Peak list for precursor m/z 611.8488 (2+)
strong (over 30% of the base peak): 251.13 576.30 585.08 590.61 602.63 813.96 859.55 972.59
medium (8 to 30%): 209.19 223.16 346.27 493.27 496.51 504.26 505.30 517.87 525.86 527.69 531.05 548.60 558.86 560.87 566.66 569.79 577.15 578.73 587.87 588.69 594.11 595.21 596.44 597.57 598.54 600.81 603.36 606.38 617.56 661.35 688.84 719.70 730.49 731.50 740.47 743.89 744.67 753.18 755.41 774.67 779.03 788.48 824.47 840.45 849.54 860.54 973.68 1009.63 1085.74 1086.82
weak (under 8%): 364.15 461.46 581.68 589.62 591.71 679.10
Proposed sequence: HLLEILTNNR, probability 0.99
Modified residues: none
Elemental formula: C53H91N17O16
Precursor mass error: +0.1 ppm
Explained intensity: 34%
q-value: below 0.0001
Precursor neutral mass: 1221.683 Da
Stretches of unproven order: T7-R10
Ions assigned:
- y4, 504.26
- y6, 730.49
- y7, 859.55
- y8, 972.59
- y9, 1085.74
- b2, 251.13
- b3, 364.15
- b4, 493.27
- b5, 606.38
- b3-H2O, 346.27
- a2, 223.16
- prec-H2O^2, 602.63
- y7 M+1, 860.54
- y8 M+1, 973.68
- y9 M+1, 1086.82

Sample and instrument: Material from Eubacterium limosum was analysed. Proteins were proteolysed with trypsin. Tandem mass spectra were obtained on Orbitrap Fusion. The fragment scans are low resolution (about ±0.5 m/z).